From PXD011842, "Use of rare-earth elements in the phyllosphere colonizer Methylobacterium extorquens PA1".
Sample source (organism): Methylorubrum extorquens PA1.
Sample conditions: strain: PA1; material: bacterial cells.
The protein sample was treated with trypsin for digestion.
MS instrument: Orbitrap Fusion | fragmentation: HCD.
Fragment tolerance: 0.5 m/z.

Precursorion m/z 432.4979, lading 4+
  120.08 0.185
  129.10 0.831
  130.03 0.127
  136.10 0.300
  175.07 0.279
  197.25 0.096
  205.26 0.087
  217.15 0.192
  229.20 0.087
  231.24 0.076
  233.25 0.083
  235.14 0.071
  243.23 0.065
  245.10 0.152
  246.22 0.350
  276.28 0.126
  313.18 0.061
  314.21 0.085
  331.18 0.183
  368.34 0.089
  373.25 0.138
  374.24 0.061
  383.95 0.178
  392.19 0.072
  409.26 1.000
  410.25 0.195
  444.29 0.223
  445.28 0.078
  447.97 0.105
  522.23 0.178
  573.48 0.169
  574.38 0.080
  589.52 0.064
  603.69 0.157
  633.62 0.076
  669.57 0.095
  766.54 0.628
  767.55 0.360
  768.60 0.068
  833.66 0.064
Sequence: KMALELFKPFIYAR (confident)
Mods: none
Elemental formula: C84H131N19O18S
Precursor error: -0.9 ppm
Explained intensity: 71%
Backbone bonds with an ion: 10 of 13
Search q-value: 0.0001
Source protein: DNA-directed RNA polymerase subunit beta' (rpoC, A9W8N9)
Taxon: Methylorubrum extorquens
Residues the ladder does not order: K1-A3, L6-F7
Fragment matches:
  120.08 0.185 immonium F
  129.10 0.831 ?
  130.03 0.127 ?
  136.10 0.300 immonium Y
  175.07 0.279 y(1)
  197.25 0.096 ?
  205.26 0.087 y(3)++
  217.15 0.192 ?
  229.20 0.087 y(2)-NH3
  231.24 0.076 ?
  233.25 0.083 ?
  235.14 0.071 ?
  243.23 0.065 b(2)-NH3
  245.10 0.152 ?
  246.22 0.350 y(2)
  276.28 0.126 ?
  313.18 0.061 b(3)-H2O
  314.21 0.085 b(3)-NH3
  331.18 0.183 b(3)
  368.34 0.089 ?
  373.25 0.138 ?
  374.24 0.061 ?
  383.95 0.178 y(6)++
  392.19 0.072 y(3)-NH3
  409.26 1.000 y(3)
  410.25 0.195 y(3) isotope
  444.29 0.223 b(4)
  445.28 0.078 b(4) isotope
  447.97 0.105 y(7)++
  522.23 0.178 y(4)
  573.48 0.169 b(5)
  574.38 0.080 b(5) isotope
  589.52 0.064 ?
  603.69 0.157 b(10)++
  633.62 0.076 y(10)-H2O++
  669.57 0.095 y(5)
  766.54 0.628 y(6)
  767.55 0.360 y(6) isotope
  768.60 0.068 ?
  833.66 0.064 b(7)